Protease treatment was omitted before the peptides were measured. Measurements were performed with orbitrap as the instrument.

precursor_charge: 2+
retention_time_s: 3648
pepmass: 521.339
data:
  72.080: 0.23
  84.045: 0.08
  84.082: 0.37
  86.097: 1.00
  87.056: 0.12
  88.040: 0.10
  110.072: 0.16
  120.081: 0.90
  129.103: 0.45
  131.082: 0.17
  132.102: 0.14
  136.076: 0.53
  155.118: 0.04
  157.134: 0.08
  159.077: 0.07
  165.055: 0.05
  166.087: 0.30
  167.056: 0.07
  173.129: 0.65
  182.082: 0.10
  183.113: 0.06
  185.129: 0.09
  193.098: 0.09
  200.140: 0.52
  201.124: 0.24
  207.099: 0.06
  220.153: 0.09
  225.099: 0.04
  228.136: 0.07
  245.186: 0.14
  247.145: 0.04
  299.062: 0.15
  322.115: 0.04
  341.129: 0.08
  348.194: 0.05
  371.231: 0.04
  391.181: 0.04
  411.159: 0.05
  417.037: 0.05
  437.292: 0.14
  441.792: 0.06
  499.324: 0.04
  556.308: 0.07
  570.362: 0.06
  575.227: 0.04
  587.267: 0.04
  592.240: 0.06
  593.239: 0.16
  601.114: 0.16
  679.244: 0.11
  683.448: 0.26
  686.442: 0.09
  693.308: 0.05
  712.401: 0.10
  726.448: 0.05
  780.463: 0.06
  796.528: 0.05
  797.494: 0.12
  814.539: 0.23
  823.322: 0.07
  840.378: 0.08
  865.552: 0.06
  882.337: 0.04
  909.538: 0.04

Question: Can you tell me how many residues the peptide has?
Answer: 9 residues.

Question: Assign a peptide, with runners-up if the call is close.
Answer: NLKEKIALL
Est. probability: 98%

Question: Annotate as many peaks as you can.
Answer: immonium L/I 86.097, a2 200.140, immonium K-NH3 84.082, y7 814.539, y2 245.186, y1 132.102, a1 87.056, b7 797.494, y6 686.442, immonium E-H2O 84.045, b2 228.136, b7-NH3 780.463, b6 726.448, y7-H2O 796.528, internal LKEK 499.324, internal LKE 371.231